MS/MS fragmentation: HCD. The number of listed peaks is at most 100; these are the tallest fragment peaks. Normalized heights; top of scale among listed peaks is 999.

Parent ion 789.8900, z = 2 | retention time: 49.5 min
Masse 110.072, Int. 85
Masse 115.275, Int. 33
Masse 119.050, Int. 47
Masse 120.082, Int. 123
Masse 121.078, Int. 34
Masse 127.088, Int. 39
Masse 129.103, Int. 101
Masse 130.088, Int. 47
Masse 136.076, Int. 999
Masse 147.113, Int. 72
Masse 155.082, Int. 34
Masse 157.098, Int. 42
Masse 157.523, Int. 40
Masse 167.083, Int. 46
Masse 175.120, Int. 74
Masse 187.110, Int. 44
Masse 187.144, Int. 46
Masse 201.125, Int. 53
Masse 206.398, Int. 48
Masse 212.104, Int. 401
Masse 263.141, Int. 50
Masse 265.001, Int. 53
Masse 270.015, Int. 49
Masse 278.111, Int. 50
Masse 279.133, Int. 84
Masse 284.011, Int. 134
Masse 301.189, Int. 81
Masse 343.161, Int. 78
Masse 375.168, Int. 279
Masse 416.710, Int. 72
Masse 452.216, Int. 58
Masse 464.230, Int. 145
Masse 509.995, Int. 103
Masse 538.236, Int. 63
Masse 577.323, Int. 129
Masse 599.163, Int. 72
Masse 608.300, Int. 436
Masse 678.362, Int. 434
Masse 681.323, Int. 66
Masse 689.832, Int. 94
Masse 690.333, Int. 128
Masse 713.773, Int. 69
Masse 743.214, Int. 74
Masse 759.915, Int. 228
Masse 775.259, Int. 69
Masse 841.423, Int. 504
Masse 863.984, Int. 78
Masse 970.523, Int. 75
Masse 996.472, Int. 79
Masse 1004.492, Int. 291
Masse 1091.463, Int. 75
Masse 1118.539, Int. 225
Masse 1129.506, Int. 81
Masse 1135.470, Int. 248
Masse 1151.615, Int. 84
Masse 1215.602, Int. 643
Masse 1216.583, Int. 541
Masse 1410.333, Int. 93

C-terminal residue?
The residue is arginine (R).

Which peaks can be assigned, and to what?
* 175.120 = y1 +R
* 464.230 = y4 +MTG
* 577.323 = y5 +L
* 678.362 = y6 +T
* 841.423 = y7 +Y
* 1004.492 = y8 +Y
* 1118.539 = y9 +N
* 1215.602 = y10 +P
* 608.300 = y10++
* 689.832 = y11++ +Y
* 201.125 = b2 +LS
* 681.323 = y11-NH3++
* 212.104 = PN internal
* 375.168 = YPN internal
* 538.236 = YPNY internal
* 136.076 = immonium Y
* 690.333 = y11++ 13C

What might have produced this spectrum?
LSYPNYYTLMTGR (confidence 0.99)